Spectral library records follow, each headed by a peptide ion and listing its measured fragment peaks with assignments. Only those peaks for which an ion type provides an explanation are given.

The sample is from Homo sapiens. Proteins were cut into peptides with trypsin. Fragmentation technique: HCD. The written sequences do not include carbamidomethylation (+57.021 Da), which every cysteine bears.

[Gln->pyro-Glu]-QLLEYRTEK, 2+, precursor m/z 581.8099
84.045 110 a1
84.081 298 Imm-K-17
86.097 999 Imm-L/I
101.071 32 Imm-Q
102.055 86 Imm-E
129.102 502 y1-18
130.086 233 y1-17
136.076 140 Imm-Y
147.113 358 y1
197.129 149 a2
225.124 38 b2
243.134 158 internal LE
258.145 61 y2-18
310.214 77 a3
338.208 141 b3
348.688 37 y5^2+
377.203 37 y3
404.203 29 y6-18^2+
413.211 127 y6^2+
467.250 39 b4
469.751 220 y7^2+
533.302 134 y4
550.264 63 internal EYRT
572.803 111 parent-18^2+
678.356 79 y5-18
696.369 448 y5
786.410 89 b6
807.402 90 y6-18
825.407 359 y6
887.445 55 b7
938.486 65 y7
988.506 31 a8
1016.501 161 b8
Chance of being right: 99%

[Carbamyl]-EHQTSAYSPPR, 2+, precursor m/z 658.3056
266.124 155 internal HQ
272.170 52 y2
310.114 390 b2
352.198 78 y3-17
369.224 328 y3
421.145 56 b3-17
438.171 274 b3
456.255 221 y4
494.743 60 y9-18^2+
539.219 104 b4
563.274 106 y10-18^2+
563.762 52 y10-17^2+
572.278 765 y10^2+
649.790 366 parent-17^2+
679.279 68 b6-18
690.355 182 y6
777.387 419 y7
878.434 999 y8
988.477 83 y9-18
989.469 146 y9-17
1006.493 789 y9
Chance of being right: 99%